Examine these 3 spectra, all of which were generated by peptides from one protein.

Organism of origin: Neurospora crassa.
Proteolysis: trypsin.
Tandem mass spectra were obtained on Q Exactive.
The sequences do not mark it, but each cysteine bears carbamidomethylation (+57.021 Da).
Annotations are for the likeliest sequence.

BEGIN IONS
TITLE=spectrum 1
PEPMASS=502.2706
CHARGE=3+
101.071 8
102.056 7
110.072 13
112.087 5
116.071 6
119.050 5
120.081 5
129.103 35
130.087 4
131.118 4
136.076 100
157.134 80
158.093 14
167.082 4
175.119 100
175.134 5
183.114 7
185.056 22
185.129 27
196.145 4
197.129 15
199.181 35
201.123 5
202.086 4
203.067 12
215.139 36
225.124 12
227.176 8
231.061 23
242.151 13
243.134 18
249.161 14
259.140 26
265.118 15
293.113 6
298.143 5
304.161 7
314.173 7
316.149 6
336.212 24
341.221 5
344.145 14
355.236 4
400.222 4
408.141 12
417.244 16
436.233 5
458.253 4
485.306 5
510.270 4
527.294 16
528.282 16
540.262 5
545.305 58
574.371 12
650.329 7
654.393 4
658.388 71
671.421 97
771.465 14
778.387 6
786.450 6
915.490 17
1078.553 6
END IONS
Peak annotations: {"y_1 +R": 175.119, "y_5": 574.371, "y_6 +P": 671.421, "y_6^2": 336.212, "y_7 +D": 786.450, "y_8 +E": 915.490, "y_8^2": 458.253, "y_9 +Y": 1078.553, "b_2 +AL": 185.129, "b_3 +E": 314.173, "y_1-NH3": 158.093, "y_6-NH3": 654.393, "a_2": 157.134, "int SI-H2O": 183.114, "int SI": 201.123, "int LE-CO": 215.139, "int LE-H2O": 225.124, "int LE": 243.134, "int YE-CO": 265.118, "int YE": 293.113, "int YED": 408.141, "Imm-E": 102.056, "Imm-R-NH3": 112.087, "Imm-Y": 136.076}
Top candidate: ALELYEDPASIKR
Reliability: 0.99

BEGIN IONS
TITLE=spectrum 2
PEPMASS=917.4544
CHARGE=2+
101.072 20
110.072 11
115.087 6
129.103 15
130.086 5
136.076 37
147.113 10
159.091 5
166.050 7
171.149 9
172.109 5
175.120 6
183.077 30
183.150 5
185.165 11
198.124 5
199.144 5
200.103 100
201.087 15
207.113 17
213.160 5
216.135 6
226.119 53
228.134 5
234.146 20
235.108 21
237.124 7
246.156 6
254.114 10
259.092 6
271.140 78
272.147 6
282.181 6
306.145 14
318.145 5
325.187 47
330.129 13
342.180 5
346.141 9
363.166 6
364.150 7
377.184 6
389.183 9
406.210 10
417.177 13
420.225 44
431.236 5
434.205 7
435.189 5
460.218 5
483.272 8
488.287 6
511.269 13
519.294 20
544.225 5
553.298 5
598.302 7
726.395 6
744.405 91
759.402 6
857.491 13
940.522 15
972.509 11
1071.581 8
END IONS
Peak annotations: {"y_1 +K": 147.113, "y_2 +S": 234.146, "y_3 +W": 420.225, "y_4 +V": 519.294, "y_6 +PQ": 744.405, "y_7 +I": 857.491, "y_8 +D": 972.509, "y_9 +V": 1071.581, "b_2 +AQ": 200.103, "b_3 +A": 271.140, "b_4 +Y": 434.205, "y_1-H2O": 129.103, "y_1-NH3": 130.086, "y_2-H2O": 216.135, "y_6-H2O": 726.395, "b_2-NH3": 183.077, "b_3-NH3": 254.114, "b_4-NH3": 417.177, "a_2": 172.109, "a_4": 406.210, "int PQ-CO": 198.124, "int AE": 201.087, "int AY-CO": 207.113, "int PQ": 226.119, "int QV": 228.134, "int AY": 235.108, "int EE": 259.092, "int AYA": 306.145, "int PQV": 325.187, "int AEE": 330.129, "int YAE-H2O": 346.141, "int QAY": 363.166, "int YAE": 364.150, "int AYAE": 435.189, "int PQVW": 511.269, "int PQVWS": 598.302, "Imm-Q": 101.072, "Imm-Y": 136.076, "Imm-W": 159.091}
Top candidate: AQAYAEEVDIPQVWSK
Reliability: 0.99

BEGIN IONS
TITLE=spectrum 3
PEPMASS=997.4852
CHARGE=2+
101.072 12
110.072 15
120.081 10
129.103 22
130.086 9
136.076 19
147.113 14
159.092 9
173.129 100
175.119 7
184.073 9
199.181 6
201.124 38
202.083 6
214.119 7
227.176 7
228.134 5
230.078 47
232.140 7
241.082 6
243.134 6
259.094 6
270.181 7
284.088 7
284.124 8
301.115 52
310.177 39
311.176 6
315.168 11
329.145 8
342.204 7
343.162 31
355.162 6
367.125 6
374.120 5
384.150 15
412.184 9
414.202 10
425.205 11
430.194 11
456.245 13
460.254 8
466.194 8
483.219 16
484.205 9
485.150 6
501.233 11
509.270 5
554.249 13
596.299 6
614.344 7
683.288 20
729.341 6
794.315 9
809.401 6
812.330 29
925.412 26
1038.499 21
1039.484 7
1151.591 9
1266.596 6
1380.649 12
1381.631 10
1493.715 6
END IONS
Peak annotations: {"y_1 +K": 147.113, "y_2 +Y": 310.177, "y_3 +D": 425.205, "y_4 +E": 554.249, "y_5 +E": 683.288, "y_6 +E": 812.330, "y_7 +I": 925.412, "y_8 +L": 1038.499, "y_9 +L": 1151.591, "y_10 +D": 1266.596, "y_11 +N": 1380.649, "y_12 +I": 1493.715, "b_2 +TV": 201.124, "b_3 +N": 315.168, "b_4 +D": 430.194, "b_5 +A": 501.233, "y_1-H2O": 129.103, "y_1-NH3": 130.086, "y_6-H2O": 794.315, "b_4-H2O": 412.184, "b_5-H2O": 483.219, "b_5-NH3": 484.205, "b_6-H2O": 596.299, "a_2": 173.129, "int LL-CO": 199.181, "int ND-CO": 202.083, "int VN": 214.119, "int LL": 227.176, "int IN": 228.134, "int ND": 230.078, "int EE-H2O": 241.082, "int IE": 243.134, "int EE": 259.094, "int NDA": 301.115, "int VND": 329.145, "int DLL": 342.204, "int IND": 343.162, "int EED": 374.120, "int NDAI": 414.202, "int INDL": 456.245, "Imm-Y": 136.076}
Top candidate: TVNDAINDLLIEEEDYK
Reliability: 0.99

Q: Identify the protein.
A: Clathrin heavy chain (NCU02510, Q7SHV2).